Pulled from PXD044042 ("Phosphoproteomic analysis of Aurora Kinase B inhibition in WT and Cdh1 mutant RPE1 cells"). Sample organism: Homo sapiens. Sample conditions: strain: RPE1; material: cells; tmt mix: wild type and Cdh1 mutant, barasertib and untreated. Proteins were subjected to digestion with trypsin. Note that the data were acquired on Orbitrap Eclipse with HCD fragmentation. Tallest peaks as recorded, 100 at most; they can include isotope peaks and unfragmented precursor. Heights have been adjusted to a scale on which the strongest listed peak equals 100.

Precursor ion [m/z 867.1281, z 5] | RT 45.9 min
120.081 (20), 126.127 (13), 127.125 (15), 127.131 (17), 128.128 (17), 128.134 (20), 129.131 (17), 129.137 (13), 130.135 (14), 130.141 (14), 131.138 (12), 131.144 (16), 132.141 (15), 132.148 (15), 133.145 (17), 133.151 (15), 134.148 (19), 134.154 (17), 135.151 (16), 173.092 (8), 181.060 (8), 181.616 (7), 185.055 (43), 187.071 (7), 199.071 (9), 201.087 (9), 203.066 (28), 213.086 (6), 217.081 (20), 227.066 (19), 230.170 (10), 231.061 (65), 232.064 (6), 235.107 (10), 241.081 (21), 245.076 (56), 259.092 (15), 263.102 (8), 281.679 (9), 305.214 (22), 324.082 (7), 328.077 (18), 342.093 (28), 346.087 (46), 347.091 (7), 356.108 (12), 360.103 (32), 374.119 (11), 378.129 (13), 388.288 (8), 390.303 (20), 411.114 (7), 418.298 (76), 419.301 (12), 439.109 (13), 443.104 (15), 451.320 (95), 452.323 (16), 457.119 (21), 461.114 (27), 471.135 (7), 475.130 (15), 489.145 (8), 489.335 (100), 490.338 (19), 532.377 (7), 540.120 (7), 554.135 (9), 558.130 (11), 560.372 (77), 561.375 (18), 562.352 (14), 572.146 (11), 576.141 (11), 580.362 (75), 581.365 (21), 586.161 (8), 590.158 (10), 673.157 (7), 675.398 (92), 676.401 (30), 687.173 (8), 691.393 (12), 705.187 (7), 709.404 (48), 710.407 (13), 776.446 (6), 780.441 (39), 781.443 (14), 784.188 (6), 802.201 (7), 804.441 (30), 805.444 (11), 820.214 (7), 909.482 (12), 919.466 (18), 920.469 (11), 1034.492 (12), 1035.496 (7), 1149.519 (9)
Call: (tmtpro)-LAADEDDDDDDEEDDDEDDDDDDFDDEEAEEK(tmtpro)
Confidence in the match: near certain, 99%
Modifications: a TMTpro tag on the N-terminus and a TMTpro tag on K32
Formula: C158[13C]14H245N35[15N]4O91
Bonds covered: 13 of 31
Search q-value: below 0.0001
Taxon: Homo sapiens
Ion assignments:
m/z 451.320: y(1)
m/z 580.362: y(2)
m/z 709.404: y(3)
m/z 780.441: y(4)
m/z 909.482: y(5)
m/z 418.298: b(1)
m/z 489.335: b(2)
m/z 560.372: b(3)
m/z 675.398: b(4)
m/z 804.441: b(5)
m/z 919.466: b(6)
m/z 1034.492: b(7)
m/z 1149.519: b(8)
m/z 562.352: y(2)-H2O
m/z 281.679: y(2)-H2O(2+)
m/z 691.393: y(3)-H2O
m/z 390.303: a(1)
m/z 532.377: a(3)
m/z 776.446: a(5)
m/z 173.092: internal EA-CO
m/z 187.071: internal AD
m/z 201.087: internal EA
m/z 203.066: internal DD-CO
m/z 217.081: internal DE-CO
m/z 227.066: internal DE-H2O
m/z 231.061: internal DD
m/z 235.107: internal DF-CO
m/z 241.081: internal EE-H2O
m/z 245.076: internal DE
m/z 259.092: internal EE
m/z 263.102: internal DF
m/z 342.093: internal DED-H2O
m/z 346.087: internal DDD
m/z 356.108: internal DEE-H2O
m/z 360.103: internal DED
m/z 374.119: internal DEE
m/z 378.129: internal DDF
m/z 461.114: internal DDDD
m/z 475.130: internal DEDD
m/z 489.145: internal DDEE
m/z 120.081: F immonium
m/z 305.214: cleaved tag
m/z 126.127: reporter ion
m/z 127.125: reporter ion
m/z 127.131: reporter ion
m/z 128.128: reporter ion
m/z 128.134: reporter ion
m/z 129.131: reporter ion
m/z 129.137: reporter ion
m/z 130.135: reporter ion
m/z 130.141: reporter ion
m/z 131.138: reporter ion
m/z 131.144: reporter ion
m/z 132.141: reporter ion
m/z 132.148: reporter ion
m/z 133.145: reporter ion
m/z 133.151: reporter ion
m/z 134.148: reporter ion
m/z 134.154: reporter ion
m/z 135.151: reporter ion
m/z 232.064: internal DD isotope
m/z 347.091: internal DDD isotope
m/z 419.301: b(1) isotope
m/z 452.323: y(1) isotope
m/z 490.338: b(2) isotope
m/z 561.375: b(3) isotope
m/z 581.365: y(2) isotope
m/z 676.401: b(4) isotope
m/z 710.407: y(3) isotope
m/z 781.443: y(4) isotope
m/z 805.444: b(5) isotope
m/z 920.469: b(6) isotope
m/z 1035.496: b(7) isotope